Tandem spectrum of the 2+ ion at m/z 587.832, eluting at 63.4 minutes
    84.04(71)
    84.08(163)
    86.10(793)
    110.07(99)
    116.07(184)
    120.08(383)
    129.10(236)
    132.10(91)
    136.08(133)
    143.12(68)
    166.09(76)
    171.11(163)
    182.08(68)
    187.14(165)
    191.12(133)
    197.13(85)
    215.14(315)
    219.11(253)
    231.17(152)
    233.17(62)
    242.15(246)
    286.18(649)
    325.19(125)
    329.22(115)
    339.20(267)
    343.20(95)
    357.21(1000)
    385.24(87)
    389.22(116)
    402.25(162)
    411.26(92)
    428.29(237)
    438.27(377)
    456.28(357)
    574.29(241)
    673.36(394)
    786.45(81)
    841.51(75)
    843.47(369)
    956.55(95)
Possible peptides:
* FAIGIVGDAGVR, firm, 99%
PTMs: none
Calculated monoisotopic mass: 1173.6506 Da
Bonds covered: 6 of 11
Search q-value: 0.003
From protein: V-type proton ATPase 16 kDa proteolipid subunit c (ATP6V0C, P27449)
Neutral mass: 1173.649 Da
Order not fixed by the main ion series: F1-A2, G7-D8, A9-R12
Explained peaks:
86.10: imm. L/I
120.08: imm. F
191.12: a2
219.11: b2
242.15: AIG internal
389.22: b4
402.25: y4
574.29: y6
673.36: y7
786.45: y8
843.47: y9
956.55: y10

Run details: Organisms in this study: Homo sapiens and Human immunodeficiency virus 1. Recorded for this sample: strain: CD4.221-C*12:02; material: B lymphoblastoid cells; treatment: HIV-1 NL4-3 PolV472A infection; genotype: virus Pol V472A mutant; time: 3 days post infection; extract: HLA class I peptides (W6/32 immunoprecipitation); fraction: even fraction pool. Enzyme: none (no digestion step). Measurements were performed with Q Exactive HF as the instrument.